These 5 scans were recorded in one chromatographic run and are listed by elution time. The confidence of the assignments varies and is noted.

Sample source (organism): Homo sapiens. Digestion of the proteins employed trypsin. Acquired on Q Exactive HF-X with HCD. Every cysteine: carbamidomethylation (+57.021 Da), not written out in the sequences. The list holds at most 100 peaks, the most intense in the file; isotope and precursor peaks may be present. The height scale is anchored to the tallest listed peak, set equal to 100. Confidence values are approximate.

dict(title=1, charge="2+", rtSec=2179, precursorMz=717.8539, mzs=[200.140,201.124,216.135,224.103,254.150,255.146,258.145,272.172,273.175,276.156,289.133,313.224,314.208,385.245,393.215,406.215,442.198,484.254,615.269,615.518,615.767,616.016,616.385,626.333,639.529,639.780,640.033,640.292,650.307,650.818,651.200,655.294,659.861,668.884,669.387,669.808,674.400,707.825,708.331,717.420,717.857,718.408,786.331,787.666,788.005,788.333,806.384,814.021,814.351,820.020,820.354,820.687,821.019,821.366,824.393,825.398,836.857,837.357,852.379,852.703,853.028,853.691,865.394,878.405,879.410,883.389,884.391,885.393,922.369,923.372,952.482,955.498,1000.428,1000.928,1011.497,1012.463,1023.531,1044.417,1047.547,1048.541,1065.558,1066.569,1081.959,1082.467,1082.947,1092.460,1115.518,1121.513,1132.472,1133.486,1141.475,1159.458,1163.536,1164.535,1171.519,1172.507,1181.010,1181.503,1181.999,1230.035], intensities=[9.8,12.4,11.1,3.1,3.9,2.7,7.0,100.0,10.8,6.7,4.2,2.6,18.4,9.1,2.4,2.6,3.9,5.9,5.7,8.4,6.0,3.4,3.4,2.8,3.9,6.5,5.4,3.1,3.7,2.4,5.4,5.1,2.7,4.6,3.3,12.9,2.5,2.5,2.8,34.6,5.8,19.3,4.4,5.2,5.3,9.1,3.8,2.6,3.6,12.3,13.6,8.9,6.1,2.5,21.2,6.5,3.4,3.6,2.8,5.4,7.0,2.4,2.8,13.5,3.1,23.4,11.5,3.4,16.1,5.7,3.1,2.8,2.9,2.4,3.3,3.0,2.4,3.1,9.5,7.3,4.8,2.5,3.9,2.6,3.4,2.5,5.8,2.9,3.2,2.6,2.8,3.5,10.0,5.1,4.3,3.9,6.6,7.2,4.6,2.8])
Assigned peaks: {"272.172": "y2", "484.254": "y4", "922.369": "y8", "201.124": "b2", "314.208": "b3", "385.245": "b4", "1163.536": "b11", "255.146": "y2-NH3", "824.393": "y8-H3PO4", "952.482": "y9-H3PO4", "1023.531": "y10-H3PO4", "1065.558": "b11-H3PO4", "717.857": "prec++", "313.224": "int(LAK)", "651.200": "int(PSSS(ph)PD)", "273.175": "y2 M+1", "825.398": "y8-H3PO4 M+1", "923.372": "y8 M+1", "1066.569": "b11-H3PO4 M+1", "1164.535": "b11 M+1"}
Hits:
  SILAKPSSS(ph)PDPR - tentative
  SILAKPSS(ph)SPDPR - speculative
  SILAKPS(ph)SSPDPR - speculative
The doubt is over which residue is modified.
From protein: Death-inducer obliterator 1 (DIDO1, Q9BTC0) | Protein's organism: Homo sapiens | Precursor neutral mass: 1433.693 Da

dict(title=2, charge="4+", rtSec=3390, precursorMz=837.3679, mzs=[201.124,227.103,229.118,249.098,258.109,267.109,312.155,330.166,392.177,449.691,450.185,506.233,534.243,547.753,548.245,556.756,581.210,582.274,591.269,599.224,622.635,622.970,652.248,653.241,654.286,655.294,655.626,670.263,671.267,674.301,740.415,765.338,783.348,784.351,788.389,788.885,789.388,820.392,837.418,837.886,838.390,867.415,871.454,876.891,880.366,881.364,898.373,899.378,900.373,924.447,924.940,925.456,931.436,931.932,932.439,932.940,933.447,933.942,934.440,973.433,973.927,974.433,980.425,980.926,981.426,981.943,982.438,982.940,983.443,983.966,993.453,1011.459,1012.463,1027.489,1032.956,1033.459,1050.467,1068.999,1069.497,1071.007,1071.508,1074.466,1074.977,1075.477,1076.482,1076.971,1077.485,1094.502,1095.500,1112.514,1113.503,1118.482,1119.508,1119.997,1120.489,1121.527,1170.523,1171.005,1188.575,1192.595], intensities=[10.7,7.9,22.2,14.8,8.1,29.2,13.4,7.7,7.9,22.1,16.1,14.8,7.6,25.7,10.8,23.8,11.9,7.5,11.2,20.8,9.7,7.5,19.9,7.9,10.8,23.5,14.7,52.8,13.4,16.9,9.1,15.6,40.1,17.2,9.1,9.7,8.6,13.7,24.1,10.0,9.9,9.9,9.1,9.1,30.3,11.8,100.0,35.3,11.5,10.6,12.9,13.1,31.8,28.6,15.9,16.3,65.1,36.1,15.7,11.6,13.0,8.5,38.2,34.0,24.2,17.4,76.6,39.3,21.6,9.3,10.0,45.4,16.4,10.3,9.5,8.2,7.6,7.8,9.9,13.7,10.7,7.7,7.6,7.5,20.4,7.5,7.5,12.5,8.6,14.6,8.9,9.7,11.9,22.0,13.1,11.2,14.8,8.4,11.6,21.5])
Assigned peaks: {"1188.575": "y11", "980.425": "y18++", "1074.466": "y20++", "267.109": "b2", "599.224": "b5", "670.263": "b6", "783.348": "b7", "392.177": "b7++", "898.373": "b8", "449.691": "b8++", "1011.459": "b9", "506.233": "b9++", "1112.514": "b10", "556.756": "b10++", "931.436": "y18-H3PO4++", "1068.999": "y21-H3PO4++", "1119.508": "y22-H3PO4++", "249.098": "b2-H2O", "581.210": "b5-H2O", "652.248": "b6-H2O", "653.241": "b6-NH3", "765.338": "b7-H2O", "880.366": "b8-H2O", "993.453": "b9-H2O", "1094.502": "b10-H2O", "547.753": "b10-H2O++", "548.245": "b10-NH3++", "591.269": "b11-H2O++", "201.124": "int(ID-CO)", "229.118": "int(ID)", "312.155": "int(DLT-H2O)", "330.166": "int(DLT)", "534.243": "int(PNGQH)", "671.267": "b6 M+1", "784.351": "b7 M+1", "881.364": "b8-H2O M+1", "899.378": "b8 M+1", "900.373": "b8 M+2", "931.932": "y18-H3PO4++ M+1", "932.439": "y18-H3PO4++ M+2", "932.940": "y18-H3PO4++ M+3", "980.926": "y18++ M+1", "981.426": "y18++ M+2", "1012.463": "b9 M+1", "1069.497": "y21-H3PO4++ M+1", "1074.977": "y20++ M+1", "1075.477": "y20++ M+2", "1095.500": "b10-H2O M+1"}
Hits:
  EHSNMAIDLTSSTPNGQHAS(ph)PSHMTSTNSVK - good
From protein: Zinc finger protein Helios (IKZF2, Q9UKS7) | Protein's organism: Homo sapiens | Precursor neutral mass: 3345.442 Da

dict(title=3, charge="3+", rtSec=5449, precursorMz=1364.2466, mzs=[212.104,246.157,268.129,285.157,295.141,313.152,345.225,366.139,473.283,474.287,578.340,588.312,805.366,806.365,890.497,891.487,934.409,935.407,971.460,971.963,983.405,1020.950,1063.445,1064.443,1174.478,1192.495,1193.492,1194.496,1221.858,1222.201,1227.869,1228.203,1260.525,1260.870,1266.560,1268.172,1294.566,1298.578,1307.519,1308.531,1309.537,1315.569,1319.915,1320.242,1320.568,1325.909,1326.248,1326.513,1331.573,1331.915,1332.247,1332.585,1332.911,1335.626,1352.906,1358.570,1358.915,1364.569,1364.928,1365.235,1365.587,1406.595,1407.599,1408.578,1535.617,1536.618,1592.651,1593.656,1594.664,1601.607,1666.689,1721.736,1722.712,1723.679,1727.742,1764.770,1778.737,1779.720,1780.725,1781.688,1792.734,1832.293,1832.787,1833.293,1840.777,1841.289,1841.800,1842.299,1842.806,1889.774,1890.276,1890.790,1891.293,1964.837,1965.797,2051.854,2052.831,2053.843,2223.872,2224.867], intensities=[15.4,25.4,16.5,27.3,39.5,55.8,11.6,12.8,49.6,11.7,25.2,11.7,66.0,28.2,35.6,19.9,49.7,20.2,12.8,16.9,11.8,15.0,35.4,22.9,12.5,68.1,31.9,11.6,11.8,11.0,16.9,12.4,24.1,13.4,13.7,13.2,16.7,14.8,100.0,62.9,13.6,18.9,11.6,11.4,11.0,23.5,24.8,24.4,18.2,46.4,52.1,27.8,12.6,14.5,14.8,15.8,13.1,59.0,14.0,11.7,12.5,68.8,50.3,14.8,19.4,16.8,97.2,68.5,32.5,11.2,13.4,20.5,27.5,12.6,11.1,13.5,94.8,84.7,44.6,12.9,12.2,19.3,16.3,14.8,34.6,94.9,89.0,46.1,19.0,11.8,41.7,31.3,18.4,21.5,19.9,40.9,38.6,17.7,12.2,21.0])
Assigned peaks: {"246.157": "y2", "345.225": "y3", "473.283": "y4", "588.312": "y5", "805.366": "y7", "934.409": "y8", "1063.445": "y9", "1192.495": "y10", "1307.519": "y11", "1406.595": "y12", "1535.617": "y13", "1592.651": "y14", "1778.737": "y16", "1964.837": "y17", "2051.854": "y18", "2223.872": "y20", "1841.289": "y33++", "1889.774": "y34++", "212.104": "b3", "313.152": "b4", "890.497": "b10", "1174.478": "y10-H2O", "1840.777": "y34-H3PO4++", "295.141": "b4-H2O", "1721.736": "b17-H2O", "971.460": "b20-H3PO4++", "285.157": "a4", "1331.573": "prec-H3PO4+++", "1358.570": "prec-NH3+++", "578.340": "int(PGPVAR)", "474.287": "y4 M+1", "806.365": "y7 M+1", "935.407": "y8 M+1", "971.963": "b20-H3PO4++ M+1", "1064.443": "y9 M+1", "1193.492": "y10 M+1", "1194.496": "y10 M+2", "1308.531": "y11 M+1", "1309.537": "y11 M+2", "1331.915": "prec-H3PO4+++ M+1", "1332.247": "prec-H3PO4+++ M+2", "1332.585": "prec-H3PO4+++ M+3", "1358.915": "prec-NH3+++ M+1", "1407.599": "y12 M+1", "1536.618": "y13 M+1", "1593.656": "y14 M+1", "1594.664": "y14 M+2", "1841.800": "y33++ M+1", "1842.299": "y33++ M+2", "1842.806": "y33++ M+3", "1890.276": "y34++ M+1", "1890.790": "y34++ M+2", "1891.293": "y34++ M+3", "2224.867": "y20 M+1"}
Hits:
  GPGTPGPVARPS(ph)YSSFTQGDSWGEGEVDEEEGCDQVAR - tentative
  GPGTPGPVARPSYS(ph)SFTQGDSWGEGEVDEEEGCDQVAR - speculative
  GPGTPGPVARPSYSS(ph)FTQGDSWGEGEVDEEEGCDQVAR - speculative
  GPGTPGPVARPSYSSFT(ph)QGDSWGEGEVDEEEGCDQVAR - speculative
The doubt is over which residue is modified.
From protein: ADP-ribosylation factor-like protein 6-interacting protein 6 (ARL6IP6, Q8N6S5) | Protein's organism: Homo sapiens | Precursor neutral mass: 4089.718 Da

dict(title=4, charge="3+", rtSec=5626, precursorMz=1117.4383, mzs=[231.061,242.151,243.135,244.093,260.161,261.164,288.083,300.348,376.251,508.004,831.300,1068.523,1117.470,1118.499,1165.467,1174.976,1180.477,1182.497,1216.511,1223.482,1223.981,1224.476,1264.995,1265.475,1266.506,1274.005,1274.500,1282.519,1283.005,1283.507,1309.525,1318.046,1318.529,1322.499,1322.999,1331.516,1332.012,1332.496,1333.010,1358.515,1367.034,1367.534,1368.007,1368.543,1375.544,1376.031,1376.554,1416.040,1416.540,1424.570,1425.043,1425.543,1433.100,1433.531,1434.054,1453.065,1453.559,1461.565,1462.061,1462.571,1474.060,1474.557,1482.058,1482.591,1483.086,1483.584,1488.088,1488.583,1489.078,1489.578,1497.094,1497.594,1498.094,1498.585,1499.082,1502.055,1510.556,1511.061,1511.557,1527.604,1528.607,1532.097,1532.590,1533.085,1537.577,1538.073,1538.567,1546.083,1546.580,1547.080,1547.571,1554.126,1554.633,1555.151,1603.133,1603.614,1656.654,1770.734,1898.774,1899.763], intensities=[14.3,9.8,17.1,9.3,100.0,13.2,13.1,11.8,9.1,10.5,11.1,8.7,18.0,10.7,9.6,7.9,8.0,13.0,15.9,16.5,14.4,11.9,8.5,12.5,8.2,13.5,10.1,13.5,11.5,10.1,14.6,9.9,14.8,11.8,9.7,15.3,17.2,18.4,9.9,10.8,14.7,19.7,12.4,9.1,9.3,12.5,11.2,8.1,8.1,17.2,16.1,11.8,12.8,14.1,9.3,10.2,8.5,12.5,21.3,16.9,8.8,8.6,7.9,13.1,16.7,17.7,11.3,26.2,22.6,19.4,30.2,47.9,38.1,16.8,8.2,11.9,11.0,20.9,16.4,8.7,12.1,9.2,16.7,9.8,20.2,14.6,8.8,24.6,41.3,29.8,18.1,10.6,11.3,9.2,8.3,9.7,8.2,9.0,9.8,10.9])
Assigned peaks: {"260.161": "y2", "1532.097": "y27++", "231.061": "b2", "288.083": "b3", "831.300": "b8", "1182.497": "b11", "1527.604": "b14", "1656.654": "b15", "1898.774": "b17", "1223.482": "b21++", "1274.005": "b22++", "1331.516": "b23++", "1367.034": "b24++", "1482.058": "b26++", "1510.556": "b27++", "1546.083": "b28++", "242.151": "y2-H2O", "243.135": "y2-NH3", "1264.995": "b22-H2O++", "1265.475": "b22-NH3++", "1282.519": "b23-H3PO4++", "1322.499": "b23-H2O++", "1318.046": "b24-H3PO4++", "1358.515": "b24-NH3++", "1375.544": "b25-H3PO4++", "1416.040": "b25-NH3++", "1461.565": "b27-H3PO4++", "1502.055": "b27-NH3++", "1497.094": "b28-H3PO4++", "1537.577": "b28-NH3++", "244.093": "int(QD)", "261.164": "y2 M+1", "1223.981": "b21++ M+1", "1224.476": "b21++ M+2", "1274.500": "b22++ M+1", "1322.999": "b23-H2O++ M+1", "1332.012": "b23++ M+1", "1367.534": "b24++ M+1", "1416.540": "b25-NH3++ M+1", "1462.061": "b27-H3PO4++ M+1", "1462.571": "b27-H3PO4++ M+2", "1497.594": "b28-H3PO4++ M+1", "1498.094": "b28-H3PO4++ M+2", "1498.585": "b28-H3PO4++ M+3", "1511.061": "b27++ M+1", "1511.557": "b27++ M+2", "1528.607": "b14 M+1", "1532.590": "y27++ M+1", "1533.085": "y27++ M+2", "1538.073": "b28-NH3++ M+1", "1538.567": "b28-NH3++ M+2", "1546.580": "b28++ M+1", "1547.080": "b28++ M+2", "1547.571": "b28++ M+3", "1899.763": "b17 M+1"}
Hits:
  DDGDEEGLLTHSEEELEHS(ph)QDTDADDGALQ - good
  DDGDEEGLLTHSEEELEHSQDT(ph)DADDGALQ - speculative
The doubt is over which residue is modified.
From protein: RNA-binding protein Raly (RALY, Q9UKM9) | Protein's organism: Homo sapiens | Precursor neutral mass: 3349.293 Da

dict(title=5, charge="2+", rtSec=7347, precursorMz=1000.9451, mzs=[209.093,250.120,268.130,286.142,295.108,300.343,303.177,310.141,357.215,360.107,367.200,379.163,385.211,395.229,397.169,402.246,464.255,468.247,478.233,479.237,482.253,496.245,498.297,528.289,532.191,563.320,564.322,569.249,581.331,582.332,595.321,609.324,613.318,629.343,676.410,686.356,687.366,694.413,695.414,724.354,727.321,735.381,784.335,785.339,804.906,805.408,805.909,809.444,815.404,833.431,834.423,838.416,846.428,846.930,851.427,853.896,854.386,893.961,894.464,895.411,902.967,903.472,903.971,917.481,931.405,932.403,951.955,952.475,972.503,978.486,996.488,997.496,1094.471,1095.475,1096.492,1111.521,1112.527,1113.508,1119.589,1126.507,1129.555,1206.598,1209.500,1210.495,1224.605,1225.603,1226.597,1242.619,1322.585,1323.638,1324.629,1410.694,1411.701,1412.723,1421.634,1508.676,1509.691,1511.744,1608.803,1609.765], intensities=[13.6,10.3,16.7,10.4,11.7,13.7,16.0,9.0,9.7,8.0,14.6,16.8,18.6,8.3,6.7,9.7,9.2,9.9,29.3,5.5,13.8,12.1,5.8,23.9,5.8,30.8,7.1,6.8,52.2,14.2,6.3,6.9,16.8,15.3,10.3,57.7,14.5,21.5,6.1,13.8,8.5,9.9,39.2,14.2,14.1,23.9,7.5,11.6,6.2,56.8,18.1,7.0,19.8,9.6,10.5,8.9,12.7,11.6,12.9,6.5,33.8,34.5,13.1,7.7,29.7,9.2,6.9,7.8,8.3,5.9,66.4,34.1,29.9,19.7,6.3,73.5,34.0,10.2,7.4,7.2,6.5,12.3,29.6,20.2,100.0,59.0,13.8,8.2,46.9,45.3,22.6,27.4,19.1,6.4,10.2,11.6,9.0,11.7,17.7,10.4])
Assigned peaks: {"303.177": "y2", "402.246": "y3", "569.249": "y4", "727.321": "y6", "784.335": "y7", "931.405": "y8", "1094.471": "y9", "1209.500": "y10", "1322.585": "y11", "1421.634": "y12", "1508.676": "y13", "853.896": "y15++", "295.108": "b2", "528.289": "y5-H3PO4", "629.343": "y6-H3PO4", "686.356": "y7-H3PO4", "833.431": "y8-H3PO4", "996.488": "y9-H3PO4", "1111.521": "y10-H3PO4", "1224.605": "y11-H3PO4", "1410.694": "y13-H3PO4", "1511.744": "y14-H3PO4", "1608.803": "y15-H3PO4", "804.906": "y15-H3PO4++", "895.411": "y16-H3PO4++", "395.229": "b4-H3PO4", "482.253": "b5-H3PO4", "581.331": "b6-H3PO4", "694.413": "b7-H3PO4", "809.444": "b8-H3PO4", "972.503": "b9-H3PO4", "1119.589": "b10-H3PO4", "951.955": "prec-H3PO4++", "268.130": "int(PTS-H2O)", "286.142": "int(PTS)", "385.211": "int(PTSV)", "498.297": "int(PTSVL)", "613.318": "int(PTSVLD)", "582.332": "b6-H3PO4 M+1", "695.414": "b7-H3PO4 M+1", "785.339": "y7 M+1", "805.408": "y15-H3PO4++ M+1", "805.909": "y15-H3PO4++ M+2", "932.403": "y8 M+1", "997.496": "y9-H3PO4 M+1", "1095.475": "y9 M+1", "1112.527": "y10-H3PO4 M+1", "1210.495": "y10 M+1", "1225.603": "y11-H3PO4 M+1", "1226.597": "y11-H3PO4 M+2", "1411.701": "y13-H3PO4 M+1", "1509.691": "y13 M+1"}
Hits:
  LT(ph)PTSVLDYFGTGS(ph)VQR - firm
From protein: Replication factor C subunit 1 (RFC1, P35251) | Protein's organism: Homo sapiens | Precursor neutral mass: 1999.876 Da